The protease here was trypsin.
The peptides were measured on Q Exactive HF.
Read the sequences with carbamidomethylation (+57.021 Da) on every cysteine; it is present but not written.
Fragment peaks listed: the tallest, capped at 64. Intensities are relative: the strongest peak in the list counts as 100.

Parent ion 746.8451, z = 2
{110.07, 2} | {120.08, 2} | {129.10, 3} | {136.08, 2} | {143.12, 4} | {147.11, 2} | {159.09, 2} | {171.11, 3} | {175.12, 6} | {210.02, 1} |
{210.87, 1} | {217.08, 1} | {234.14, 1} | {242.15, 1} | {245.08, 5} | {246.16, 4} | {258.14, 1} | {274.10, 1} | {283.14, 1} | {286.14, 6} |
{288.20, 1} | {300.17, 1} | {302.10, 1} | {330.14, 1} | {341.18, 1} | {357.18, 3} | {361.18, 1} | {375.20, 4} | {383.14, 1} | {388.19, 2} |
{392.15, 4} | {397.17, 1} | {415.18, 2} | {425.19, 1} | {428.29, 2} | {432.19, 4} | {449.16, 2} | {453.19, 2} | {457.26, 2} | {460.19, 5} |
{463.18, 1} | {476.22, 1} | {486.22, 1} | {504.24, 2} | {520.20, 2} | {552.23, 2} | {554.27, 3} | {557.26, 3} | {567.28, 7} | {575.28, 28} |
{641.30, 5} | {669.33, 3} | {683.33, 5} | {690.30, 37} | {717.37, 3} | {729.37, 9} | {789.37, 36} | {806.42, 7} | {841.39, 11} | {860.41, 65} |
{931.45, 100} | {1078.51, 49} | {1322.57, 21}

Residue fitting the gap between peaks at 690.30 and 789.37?
The gap is 99.07, which matches valine (V), residue mass 99.07.

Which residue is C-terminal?
Arginine, written R.

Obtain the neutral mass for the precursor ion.
1491.676 Da = 2 × (m/z − 1.00728).

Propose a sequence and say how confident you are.
GIDEFAAVDAEEAR
P(correct): 0.99
Alternatives: nothing close

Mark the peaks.
120.08  imm F
143.12  a2
171.11  b2
175.12  y1
217.08  int(DE-CO)
242.15  int(AAV)
245.08  int(DE)
246.16  y2
258.14  a3
286.14  b3
357.18  int(AAVD)
375.20  y3
392.15  int(DEF)
397.17  b4-H2O
415.18  b4
463.18  int(DEFA)
504.24  y4
557.26  y5-H2O
575.28  y5
690.30  y6
789.37  y7
860.41  y8
931.45  y9
1078.51  y10
1322.57  y12

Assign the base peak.
The ion y9 gives the peak at m/z 931.45; it corresponds to the last 9 residues (AAVDAEEAR), charge 1+.